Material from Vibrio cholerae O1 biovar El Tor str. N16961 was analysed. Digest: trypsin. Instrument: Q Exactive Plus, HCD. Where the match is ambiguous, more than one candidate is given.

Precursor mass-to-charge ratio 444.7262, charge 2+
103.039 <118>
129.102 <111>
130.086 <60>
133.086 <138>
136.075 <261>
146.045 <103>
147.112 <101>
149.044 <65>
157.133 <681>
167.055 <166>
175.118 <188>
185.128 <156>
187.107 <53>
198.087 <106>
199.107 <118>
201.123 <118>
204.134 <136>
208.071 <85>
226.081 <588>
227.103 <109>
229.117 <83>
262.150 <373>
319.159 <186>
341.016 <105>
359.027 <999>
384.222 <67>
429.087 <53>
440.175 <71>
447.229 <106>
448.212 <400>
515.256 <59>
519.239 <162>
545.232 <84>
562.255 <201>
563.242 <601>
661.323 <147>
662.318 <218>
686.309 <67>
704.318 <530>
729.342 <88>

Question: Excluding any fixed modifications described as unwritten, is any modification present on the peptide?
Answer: The answer is yes: deamidation on N7.

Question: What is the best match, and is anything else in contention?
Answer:
* AIGQAEN(+0.98)GK, probability 99%

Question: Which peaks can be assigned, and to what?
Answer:
  129.10 y1-H2O
  130.09 y1-NH3
  147.11 y1
  157.13 a2
  185.13 b2
  187.11 y2-NH3
  204.13 y2
  319.16 y3
  519.24 y5
  686.31 y7-H2O
  704.32 y7

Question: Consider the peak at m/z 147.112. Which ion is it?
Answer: m/z 147.112 is assigned as y1, that is, the last residue (K), charge 1+.

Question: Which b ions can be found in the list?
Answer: b2.